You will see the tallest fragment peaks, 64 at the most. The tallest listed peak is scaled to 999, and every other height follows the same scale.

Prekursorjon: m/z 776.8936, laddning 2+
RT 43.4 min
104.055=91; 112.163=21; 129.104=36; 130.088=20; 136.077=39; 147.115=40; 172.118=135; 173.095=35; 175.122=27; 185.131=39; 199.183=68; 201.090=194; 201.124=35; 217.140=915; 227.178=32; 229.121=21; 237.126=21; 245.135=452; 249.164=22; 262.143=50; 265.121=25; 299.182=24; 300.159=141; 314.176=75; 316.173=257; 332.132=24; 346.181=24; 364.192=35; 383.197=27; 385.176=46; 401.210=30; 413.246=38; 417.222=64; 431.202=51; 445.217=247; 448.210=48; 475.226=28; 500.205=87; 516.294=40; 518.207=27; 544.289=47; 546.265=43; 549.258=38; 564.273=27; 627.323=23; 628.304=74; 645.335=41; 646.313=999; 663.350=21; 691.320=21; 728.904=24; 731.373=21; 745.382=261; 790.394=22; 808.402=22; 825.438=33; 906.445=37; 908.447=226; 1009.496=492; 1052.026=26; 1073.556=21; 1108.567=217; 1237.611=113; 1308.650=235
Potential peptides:
1. MIAEVTYVPTGEDK, 99%
Calculated mass: 1551.7491 Da | Precursor error: +15.2 ppm | Bond coverage: 11 of 13 | From protein: N-acetyltransferase (CKN69_00025, A0A2R7ZX64)
Peak labels:
147.115: y1
262.143: y2
448.210: y4
549.258: y5
646.313: y6
745.382: y7
908.447: y8
1009.496: y9
1108.567: y10
1237.611: y11
1308.650: y12
245.135: b2
316.173: b3
445.217: b4
544.289: b5
645.335: b6
808.402: b7
129.104: y1-H2O
130.088: y1-NH3
628.304: y6-H2O
364.192: y7-H2O^2+
627.323: b6-H2O
790.394: b7-H2O
217.140: a2
417.222: a4
516.294: a5
173.095: int. AE-CO
185.131: int. IA
201.090: int. AE
229.121: int. EV
237.126: int. TY-CO
265.121: int. TY
300.159: int. AEV
314.176: int. IAE
385.176: int. PTGE
401.210: int. AEVT
413.246: int. IAEV
500.205: int. PTGED
104.055: M immonium
136.077: Y immonium

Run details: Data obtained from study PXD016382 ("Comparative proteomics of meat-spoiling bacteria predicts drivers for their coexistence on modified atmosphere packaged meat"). The sample: material: bacterial cells; medium: meat simulation medium; time: exponential growth phase. Protease for the digest: trypsin. Recorded with HCD fragmentation (instrument: Q Exactive HF-X).